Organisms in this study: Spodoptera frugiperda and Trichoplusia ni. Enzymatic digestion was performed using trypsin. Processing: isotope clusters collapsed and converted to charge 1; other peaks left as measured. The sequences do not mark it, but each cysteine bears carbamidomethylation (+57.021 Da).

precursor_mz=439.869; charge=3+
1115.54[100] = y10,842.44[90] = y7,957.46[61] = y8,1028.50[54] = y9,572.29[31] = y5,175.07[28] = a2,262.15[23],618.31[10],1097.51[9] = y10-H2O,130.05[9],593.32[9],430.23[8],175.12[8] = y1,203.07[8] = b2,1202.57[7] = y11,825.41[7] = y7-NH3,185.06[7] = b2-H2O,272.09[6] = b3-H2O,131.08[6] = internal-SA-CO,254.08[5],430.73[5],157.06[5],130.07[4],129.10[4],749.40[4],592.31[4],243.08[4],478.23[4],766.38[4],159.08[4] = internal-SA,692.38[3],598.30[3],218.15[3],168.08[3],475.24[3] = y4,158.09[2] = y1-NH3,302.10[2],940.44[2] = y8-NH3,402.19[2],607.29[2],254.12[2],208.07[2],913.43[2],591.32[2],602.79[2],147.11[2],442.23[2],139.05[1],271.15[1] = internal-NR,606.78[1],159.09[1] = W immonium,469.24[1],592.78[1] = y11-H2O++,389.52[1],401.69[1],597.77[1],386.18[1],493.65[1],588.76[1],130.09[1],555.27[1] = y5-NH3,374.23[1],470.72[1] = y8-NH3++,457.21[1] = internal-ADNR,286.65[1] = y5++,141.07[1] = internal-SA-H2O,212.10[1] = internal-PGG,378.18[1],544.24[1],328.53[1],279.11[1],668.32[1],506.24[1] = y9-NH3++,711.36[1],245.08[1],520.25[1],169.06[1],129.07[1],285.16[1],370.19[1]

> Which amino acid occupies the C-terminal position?
Arginine (R)

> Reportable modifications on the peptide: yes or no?
Modifications to report: none.

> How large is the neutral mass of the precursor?
Using (m/z − 1.00728) × 3, the mass is 1316.585 Da.

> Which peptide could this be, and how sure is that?
DSSADNRPGGWR
Est. probability: 99%

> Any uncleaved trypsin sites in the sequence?
No, none.

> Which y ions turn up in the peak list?
y1, y4, y5, y7, y8, y9, y10 and y11.

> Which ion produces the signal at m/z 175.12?
m/z 175.12: y1, the last residue (R), charge 1+.